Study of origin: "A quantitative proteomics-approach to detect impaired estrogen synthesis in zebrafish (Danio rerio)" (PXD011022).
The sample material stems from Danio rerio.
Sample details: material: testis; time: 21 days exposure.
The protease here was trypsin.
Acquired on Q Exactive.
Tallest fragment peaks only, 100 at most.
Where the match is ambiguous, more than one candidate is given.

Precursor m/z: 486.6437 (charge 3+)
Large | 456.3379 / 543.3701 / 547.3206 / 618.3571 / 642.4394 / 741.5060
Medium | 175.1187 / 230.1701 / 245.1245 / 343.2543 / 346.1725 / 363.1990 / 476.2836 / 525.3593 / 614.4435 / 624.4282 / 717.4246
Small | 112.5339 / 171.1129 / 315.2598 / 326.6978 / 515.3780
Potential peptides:
* (tmt)-LLSVVVAALTSR: very strong
Formula: C63[13C]4H121N16[15N]O18 | Calculated mass: 1456.9180 Da | Bonds covered: 10 of 11 | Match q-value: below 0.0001 | Protein's organism: Danio rerio | Residues whose order the peaks leave open: T10-S11
Explained peaks:
| m/z | ion |
|---|---|
| 171.1129 | VA internal |
| 175.1187 | y1 |
| 230.1701 | cleaved tag |
| 245.1245 | y2-NH3 |
| 315.2598 | a1 |
| 343.2543 | b1 |
| 346.1725 | y3-NH3 |
| 363.1990 | y3 |
| 456.3379 | b2 |
| 476.2836 | y4 |
| 515.3780 | a3 |
| 525.3593 | b3-H2O |
| 543.3701 | b3 |
| 547.3206 | y5 |
| 614.4435 | a4 |
| 618.3571 | y6 |
| 624.4282 | b4-H2O |
| 642.4394 | b4 |
| 717.4246 | y7 |
| 741.5060 | b5 |